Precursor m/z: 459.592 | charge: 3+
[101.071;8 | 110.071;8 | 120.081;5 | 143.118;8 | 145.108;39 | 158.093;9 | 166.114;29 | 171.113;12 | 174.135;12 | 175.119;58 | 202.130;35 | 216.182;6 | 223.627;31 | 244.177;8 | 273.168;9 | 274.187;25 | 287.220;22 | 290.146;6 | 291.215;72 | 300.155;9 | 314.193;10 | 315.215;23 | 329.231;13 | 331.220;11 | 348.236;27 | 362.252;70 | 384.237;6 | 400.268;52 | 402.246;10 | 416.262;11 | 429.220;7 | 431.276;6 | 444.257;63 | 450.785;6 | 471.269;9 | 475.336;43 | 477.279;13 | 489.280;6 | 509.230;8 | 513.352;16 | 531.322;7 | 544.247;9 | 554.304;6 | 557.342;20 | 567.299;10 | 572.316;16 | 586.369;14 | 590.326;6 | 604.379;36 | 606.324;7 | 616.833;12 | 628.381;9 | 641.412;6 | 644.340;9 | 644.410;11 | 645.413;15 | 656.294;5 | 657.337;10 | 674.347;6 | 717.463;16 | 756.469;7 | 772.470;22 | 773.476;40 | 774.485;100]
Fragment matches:
| m/z | ion |
|---|---|
| 175.12 | y1 |
| 145.11 | whole tag |
| 223.63 | y3²⁺ |
| 166.11 | y2²⁺ |
| 315.22 | b2 |
| 287.22 | a2 |
| 572.32 | b5-H2O |
| 331.22 | y2 |
| 567.30 | y10²⁺ |
| 402.25 | b3 |
| 657.34 | y5-NH3 |
| 314.19 | y2-NH3 |
| 471.27 | b4-H2O |
| 544.25 | y4-NH3 |
| 158.09 | y1-NH3 |
| 244.18 | b1 |
| 429.22 | y3-NH3 |
| 216.18 | a1 |
| 590.33 | b5 |
| 489.28 | b4 |
| 384.24 | b3-H2O |
Candidate: [+144.1021]-VASSTLLDDRR
Confidence in the match: confident
Mods: an iTRAQ 4-plex tag on the N-terminus
Theoretical neutral mass: 1375.7541 Da
Intensity explained: 28%
Bond coverage: 8 of 10
Protein's organism: Mus musculus
Order taken from the database: L6-D8

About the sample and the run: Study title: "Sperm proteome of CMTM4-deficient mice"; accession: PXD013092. The specimen is from Mus musculus. The sample: material: sperm; itraq mix: Cmtm4 knockout and wild type. Proteolysis was carried out with trypsin. Instrument = Q Exactive.